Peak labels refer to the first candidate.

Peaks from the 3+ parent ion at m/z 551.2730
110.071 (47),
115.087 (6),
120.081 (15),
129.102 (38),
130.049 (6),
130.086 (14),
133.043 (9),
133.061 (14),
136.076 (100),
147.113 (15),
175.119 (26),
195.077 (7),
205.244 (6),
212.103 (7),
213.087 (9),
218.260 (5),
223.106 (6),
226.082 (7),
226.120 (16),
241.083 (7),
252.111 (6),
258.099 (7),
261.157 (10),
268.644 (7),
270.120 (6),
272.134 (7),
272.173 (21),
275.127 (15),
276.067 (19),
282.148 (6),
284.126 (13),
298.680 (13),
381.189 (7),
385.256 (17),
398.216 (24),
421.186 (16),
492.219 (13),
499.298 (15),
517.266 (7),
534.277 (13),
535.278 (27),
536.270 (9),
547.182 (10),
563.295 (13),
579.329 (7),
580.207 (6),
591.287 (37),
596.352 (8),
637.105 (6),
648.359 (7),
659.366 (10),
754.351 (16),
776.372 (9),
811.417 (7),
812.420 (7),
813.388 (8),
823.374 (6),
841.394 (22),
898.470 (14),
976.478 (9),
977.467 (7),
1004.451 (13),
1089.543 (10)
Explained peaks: immonium Y (136.08), immonium H (110.07), y1-H2O (129.10), b5 (591.29), y4 (535.28), y3 (398.22), b7 (841.39), b6 (754.35), internal-HH (275.13), y1 (147.11), y7 (898.47), y1-NH3 (130.09), a5 (563.30), b4 (492.22), b8 (1004.45), y2 (261.16), a7 (813.39), b2 (272.13), y5 (648.36), y4-H2O (517.27), y6 13C (812.42), y3-NH3 (381.19), y6 (811.42), b7-H2O (823.37), internal-HN (252.11)
Peptide call: DRYGVYSYIHHNK
How sure: almost certain
Calculated mass: 1650.7903 Da
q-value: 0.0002
Protein: Mannan-binding lectin serine protease 1 (MASP1, P48740)
Species: Homo sapiens
Observed mass: 1650.797 Da
Residues whose order the peaks leave open: D1-R2, Y3-G4

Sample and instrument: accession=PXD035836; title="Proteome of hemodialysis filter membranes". Origin (species): Homo sapiens. Sample conditions: material: hemodialysis membrane eluate; clinical group: end stage renal disease; treatment: hemodialysis; extract: chaotropic buffer elution; time: day 5; method: Orbitrap Exploris 480 with FAIMS. Enzyme: trypsin. Ions fragmented via HCD.